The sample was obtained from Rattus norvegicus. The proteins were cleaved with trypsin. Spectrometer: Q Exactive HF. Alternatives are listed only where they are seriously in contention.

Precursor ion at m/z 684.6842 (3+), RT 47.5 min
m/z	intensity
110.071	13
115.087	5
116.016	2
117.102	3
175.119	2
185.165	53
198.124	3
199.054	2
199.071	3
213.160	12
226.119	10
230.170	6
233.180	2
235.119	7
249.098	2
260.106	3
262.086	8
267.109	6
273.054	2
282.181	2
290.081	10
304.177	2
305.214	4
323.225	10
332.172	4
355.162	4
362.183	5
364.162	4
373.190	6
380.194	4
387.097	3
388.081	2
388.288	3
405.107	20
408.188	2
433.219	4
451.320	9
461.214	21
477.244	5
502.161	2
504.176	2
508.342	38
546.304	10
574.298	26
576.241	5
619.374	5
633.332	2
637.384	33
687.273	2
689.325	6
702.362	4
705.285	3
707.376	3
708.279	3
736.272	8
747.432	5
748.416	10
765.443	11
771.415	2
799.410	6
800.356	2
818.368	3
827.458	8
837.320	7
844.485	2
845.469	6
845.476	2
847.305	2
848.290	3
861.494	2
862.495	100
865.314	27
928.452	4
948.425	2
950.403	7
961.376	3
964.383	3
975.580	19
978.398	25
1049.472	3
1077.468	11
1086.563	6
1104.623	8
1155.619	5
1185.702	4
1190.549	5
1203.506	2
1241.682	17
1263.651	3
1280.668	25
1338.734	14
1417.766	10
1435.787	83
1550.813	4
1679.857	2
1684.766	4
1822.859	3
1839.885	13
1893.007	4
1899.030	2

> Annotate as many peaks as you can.
110.071 [immonium H], 185.165 [a2], 198.124 [int. PQ-CO], 213.160 [b2], 226.119 [int. PQ], 235.119 [int. PH], 249.098 [int. HE-H2O], 260.106 [int. VC[Carbamidomethyl]], 262.086 [int. C[Carbamidomethyl]E-CO], 267.109 [int. HE], 290.081 [int. C[Carbamidomethyl]E], 305.214 [cleaved tag], 332.172 [int. PPH], 355.162 [int. PQE], 362.183 [int. HEL-H2O], 364.162 [int. PHE], 373.190 [b3], 380.194 [int. HEL], 387.097 [int. C[Carbamidomethyl]ED-H2O], 405.107 [int. C[Carbamidomethyl]ED], 451.320 [y1], 461.214 [int. PPHE], 477.244 [int. PHEL], 502.161 [int. C[Carbamidomethyl]EDP], 504.176 [int. VC[Carbamidomethyl]ED], 508.342 [y2], 574.298 [int. PPHEL], 619.374 [y3-H2O], 637.384 [y3], 747.432 [y4-H2O], 748.416 [y4-NH3], 765.443 [y4], 844.485 [y5-H2O], 845.469 [y5-NH3], 862.495 [y5], 948.425 [b8], 975.580 [y6], 1049.472 [a9], 1077.468 [b9], 1104.623 [y7], 1190.549 [b10], 1241.682 [y8], 1338.734 [y9], 1417.766 [y10-H2O], 1435.787 [y10], 1550.813 [y11], 1679.857 [y12], 1822.859 [y13-NH3], 1839.885 [y13]

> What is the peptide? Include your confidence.
- LVC[Carbamidomethyl]EDPPHELPQEGK[TMTpro] [99%]

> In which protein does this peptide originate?
cGMP-dependent 3',5'-cyclic phosphodiesterase (Pde2a, Q01062), residues 83 to 97.